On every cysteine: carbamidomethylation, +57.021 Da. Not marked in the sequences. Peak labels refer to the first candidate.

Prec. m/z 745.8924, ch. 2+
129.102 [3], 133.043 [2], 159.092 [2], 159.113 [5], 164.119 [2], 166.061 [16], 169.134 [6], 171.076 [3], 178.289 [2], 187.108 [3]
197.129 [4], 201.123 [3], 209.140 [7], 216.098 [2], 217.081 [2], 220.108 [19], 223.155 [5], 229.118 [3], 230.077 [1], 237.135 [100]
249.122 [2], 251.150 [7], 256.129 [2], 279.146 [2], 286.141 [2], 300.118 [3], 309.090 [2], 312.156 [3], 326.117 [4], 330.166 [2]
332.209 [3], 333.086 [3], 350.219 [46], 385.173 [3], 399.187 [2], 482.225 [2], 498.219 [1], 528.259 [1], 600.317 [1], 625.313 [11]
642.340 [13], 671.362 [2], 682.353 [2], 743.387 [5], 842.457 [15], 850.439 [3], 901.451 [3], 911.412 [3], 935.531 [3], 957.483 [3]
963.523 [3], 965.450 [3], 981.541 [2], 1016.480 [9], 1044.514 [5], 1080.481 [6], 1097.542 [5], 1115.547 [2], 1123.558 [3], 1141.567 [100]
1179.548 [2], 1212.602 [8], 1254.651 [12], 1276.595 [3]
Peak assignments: 642.34 (y5) | 743.39 (y6) | 842.46 (y7) | 957.48 (y8) | 1044.51 (y9) | 1141.57 (y10) | 1254.65 (y11) | 237.14 (b2) | 350.22 (b3) | 528.26 (y4-NH3) | 625.31 (y5-NH3) | 1123.56 (y10-H2O) | 332.21 (b3-H2O) | 209.14 (a2) | 201.12 (internal VT) | 223.16 (internal HI-CO) | 251.15 (internal HI) | 300.12 (internal PSD) | 399.19 (internal PSDV) | 133.04 (Imm-C(cam))
Peptide call: VHIPSDVTPPRLC
Confidence: 99%
Competing matches: none in contention
Modifications: only the fixed ones | Formula: C65H107N19O19S | Precursor mass error: -0.6 ppm | Share of listed intensity explained: 68% | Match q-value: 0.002 | Protein's organism: Caenorhabditis elegans | Observed mass: 1489.770 Da | Termini: one end was not made by the enzyme | Residues the ladder does not order: V1-H2, P9-C13

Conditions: Source organism: Caenorhabditis elegans. Sample conditions: strain: syp-4::ha(ie29); gfp::cosa-1(meIs8); genotype: HA-tagged SYP-4, GFP-tagged COSA-1; material: meiotic nuclei from germline; time: young adult (48 hours after L1); medium: peptone-enriched nematode growth medium with E. coli OP50; treatment: bait: anti-HA antibody (SYP-4::HA); extract: anti-HA immunoprecipitation, in-gel digestion. Digestion protease: chymotrypsin.